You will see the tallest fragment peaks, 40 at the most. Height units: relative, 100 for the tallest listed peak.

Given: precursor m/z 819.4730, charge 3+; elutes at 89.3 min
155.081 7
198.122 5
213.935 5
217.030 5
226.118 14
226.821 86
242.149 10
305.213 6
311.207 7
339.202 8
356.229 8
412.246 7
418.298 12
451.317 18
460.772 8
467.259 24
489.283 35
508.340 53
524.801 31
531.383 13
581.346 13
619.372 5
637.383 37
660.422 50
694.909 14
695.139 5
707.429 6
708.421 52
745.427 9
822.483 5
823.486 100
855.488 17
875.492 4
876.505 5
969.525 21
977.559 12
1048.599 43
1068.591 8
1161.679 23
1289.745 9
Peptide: (tmtpro)-LIEYPGALQVVNFAEGK(tmtpro)
Conf.: confident
Theoretical neutral mass: 2455.3972 Da | Precursor error: -0.0 ppm | Explained intensity: 68% | Cleavages seen: 15 of 16 | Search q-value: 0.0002 | Neutral mass: 2455.397 Da | Stretches of unproven order: P5-G6
Peaks accounted for: 155.08 internal PG, 226.12 internal PGA, 242.15 internal LQ, 305.21 cleaved tag, 339.20 internal PGAL, 418.30 b1, 451.32 y1, 467.26 internal PGALQ, 508.34 y2, 531.38 b2, 619.37 y3-H2O, 637.38 y3, 660.42 b3, 708.42 y4, 823.49 b4, 855.49 y5, 969.53 y6, 977.56 b6, 1048.60 b7, 1068.59 y7, 1161.68 b8, 1289.75 b9

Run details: Cleaved with trypsin. For these measurements the instrument was Orbitrap Fusion Lumos.